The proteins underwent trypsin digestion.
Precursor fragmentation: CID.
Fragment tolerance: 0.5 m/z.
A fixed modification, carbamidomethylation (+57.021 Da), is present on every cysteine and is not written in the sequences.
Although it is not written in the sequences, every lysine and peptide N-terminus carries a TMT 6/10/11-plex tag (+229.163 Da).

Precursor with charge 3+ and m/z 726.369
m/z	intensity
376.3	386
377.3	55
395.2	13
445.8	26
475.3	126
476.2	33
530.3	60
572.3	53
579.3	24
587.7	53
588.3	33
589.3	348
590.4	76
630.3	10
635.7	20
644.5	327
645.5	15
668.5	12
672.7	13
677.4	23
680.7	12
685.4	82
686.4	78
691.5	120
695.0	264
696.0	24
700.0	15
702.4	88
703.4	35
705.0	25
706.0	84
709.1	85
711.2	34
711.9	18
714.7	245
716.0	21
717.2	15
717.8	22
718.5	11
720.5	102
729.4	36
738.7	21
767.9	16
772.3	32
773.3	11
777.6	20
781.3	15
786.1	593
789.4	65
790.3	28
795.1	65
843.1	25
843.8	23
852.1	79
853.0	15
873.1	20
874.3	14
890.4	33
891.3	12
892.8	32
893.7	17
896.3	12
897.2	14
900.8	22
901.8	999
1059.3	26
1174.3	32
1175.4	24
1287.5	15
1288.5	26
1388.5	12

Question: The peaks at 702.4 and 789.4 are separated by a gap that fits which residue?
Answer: The gap amounts to 87.0; the matching residue is serine (S) at residue mass 87.0.

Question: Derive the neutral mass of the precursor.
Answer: Evaluating 3 × (m/z − 1.00728) gives 2176.085 Da.

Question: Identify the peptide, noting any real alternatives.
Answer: DYCNNYDLTSLNVK 99%

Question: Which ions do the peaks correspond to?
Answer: 376.3 = y1 +K; 475.3 = y2 +V; 589.3 = y3 +N; 702.4 = y4 +L; 789.4 = y5 +S; 890.4 = y6 +T; 445.8 = y6²⁺; 1059.3 = b6; 1174.3 = b7 +D; 587.7 = b7²⁺; 1287.5 = b8 +L; 644.5 = b8²⁺; 695.0 = b9²⁺ +T; 901.8 = b13²⁺; 572.3 = y3-NH3; 685.4 = y4-NH3; 729.4 = b10-H2O²⁺; 786.1 = b11-H2O²⁺; 720.5 = p-H2O³⁺; 377.3 = y1 13C; 476.2 = y2 13C; 590.4 = y3 13C; 703.4 = y4 13C; 790.3 = y5 13C; 891.3 = y6 13C; 1175.4 = b7 13C

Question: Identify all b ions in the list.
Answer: b6, b7, b8, b9 and b13.

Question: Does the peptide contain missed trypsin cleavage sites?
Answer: None were missed.

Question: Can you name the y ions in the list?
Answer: y1, y2, y3, y4, y5 and y6.